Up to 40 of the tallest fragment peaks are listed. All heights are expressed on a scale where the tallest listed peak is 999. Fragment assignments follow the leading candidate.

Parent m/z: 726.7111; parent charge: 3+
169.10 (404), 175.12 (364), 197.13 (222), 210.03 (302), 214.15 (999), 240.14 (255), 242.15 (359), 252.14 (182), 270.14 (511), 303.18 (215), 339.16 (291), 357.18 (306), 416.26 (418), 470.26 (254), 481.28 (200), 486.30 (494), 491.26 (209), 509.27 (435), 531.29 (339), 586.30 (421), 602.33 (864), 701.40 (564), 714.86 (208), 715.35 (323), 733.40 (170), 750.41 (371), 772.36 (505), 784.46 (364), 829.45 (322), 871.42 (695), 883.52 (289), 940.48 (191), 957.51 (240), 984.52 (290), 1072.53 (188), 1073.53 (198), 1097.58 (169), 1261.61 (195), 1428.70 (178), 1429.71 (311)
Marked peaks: 169.10 (int. PA); 175.12 (y1); 214.15 (a2); 240.14 (int. PAA); 242.15 (b2); 252.14 (int. PAT-H2O); 270.14 (int. PAT); 303.18 (y2); 357.18 (int. DLQ); 416.26 (y3); 470.26 (y8-H2O++); 509.27 (int. PATPAA); 531.29 (y4); 602.33 (y5); 701.40 (y6); 714.86 (y13++); 750.41 (b8); 829.45 (y7); 940.48 (y8-NH3); 957.51 (y8); 1072.53 (y9); 1073.53 (y9 iso1); 1428.70 (y13)
Putative peptide: QIPATPAAPASTDQQVADLQR
Conf.: 0.99
PTMs: none; Molecular formula: C92H152N28O33; Calculated mass: 2177.1077 Da; Explained intensity: 61%; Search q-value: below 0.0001; Organism: Amycolatopsis mediterranei

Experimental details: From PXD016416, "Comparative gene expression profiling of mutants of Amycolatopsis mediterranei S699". The sample was taken from Amycolatopsis mediterranei S699. Digest: trypsin. Spectra from Q Exactive.